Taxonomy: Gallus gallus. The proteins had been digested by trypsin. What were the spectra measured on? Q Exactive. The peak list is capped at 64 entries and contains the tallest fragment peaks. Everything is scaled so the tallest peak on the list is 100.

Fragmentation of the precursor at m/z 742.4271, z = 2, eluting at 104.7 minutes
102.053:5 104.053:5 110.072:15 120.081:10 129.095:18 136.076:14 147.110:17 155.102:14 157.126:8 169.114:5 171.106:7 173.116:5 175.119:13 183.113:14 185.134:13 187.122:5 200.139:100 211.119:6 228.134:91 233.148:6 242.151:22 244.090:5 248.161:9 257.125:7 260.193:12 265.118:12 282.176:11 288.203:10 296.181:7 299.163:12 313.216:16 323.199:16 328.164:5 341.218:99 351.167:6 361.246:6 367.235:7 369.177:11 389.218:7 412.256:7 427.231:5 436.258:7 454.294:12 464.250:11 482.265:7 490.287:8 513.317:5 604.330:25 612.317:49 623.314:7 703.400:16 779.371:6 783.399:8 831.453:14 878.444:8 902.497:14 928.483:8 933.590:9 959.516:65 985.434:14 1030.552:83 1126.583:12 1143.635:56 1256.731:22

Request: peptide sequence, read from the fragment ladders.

Precursor neutral mass is 1482.840 Da (m/z 742.4271, charge state 2+).

From the C-terminus, the y series, with water plus one proton (19.018) as its origin:
y2 248.161: +229.143 = possibly K + T
y3 361.246: +113.085 = L/I
y4 490.287: +129.041 = E
y5 604.330: +114.043 = N
y6 703.400: +99.070 = V
y7 831.453: +128.053 = Q
y8 902.497: +71.044 = A
y9 959.516: +57.019 = G
y10 1030.552: +71.036 = A
y11 1143.635: +113.083 = L/I
y12 1256.731: +113.096 = L/I
Between the last y ion and the whole peptide (MH+): 227.12 = possibly L/I + N, or Q + V

b-ion series, N-terminus onward, starting at 1.007 (a proton):
b2 228.134: +227.127 = possibly A + R, or L/I + N, or Q + V
b3 341.218: +113.084 = L/I

From these steps alone: [gap 227.127]LLAGAQVNEL[gap 229.143]. Mass does not tell L from I, so L stands for either.

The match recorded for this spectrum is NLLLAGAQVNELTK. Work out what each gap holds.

NL weighs 227.127, for the gap of 227.127.
TK weighs 229.143, for the gap of 229.143.
Its calculated mass is 1482.841 Da, and the precursor gives 1482.840.

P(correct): 0.99
Marked peaks: 102.053 (imm(E)), 200.139 (a2), 228.134 (b2), 242.151 (internal LAG), 248.161 (y2), 257.125 (internal GAQ), 328.164 (internal AGAQ), 341.218 (b3), 361.246 (y3), 490.287 (y4), 604.330 (y5), 703.400 (y6), 831.453 (y7), 902.497 (y8), 959.516 (y9), 1030.552 (y10), 1143.635 (y11), 1256.731 (y12)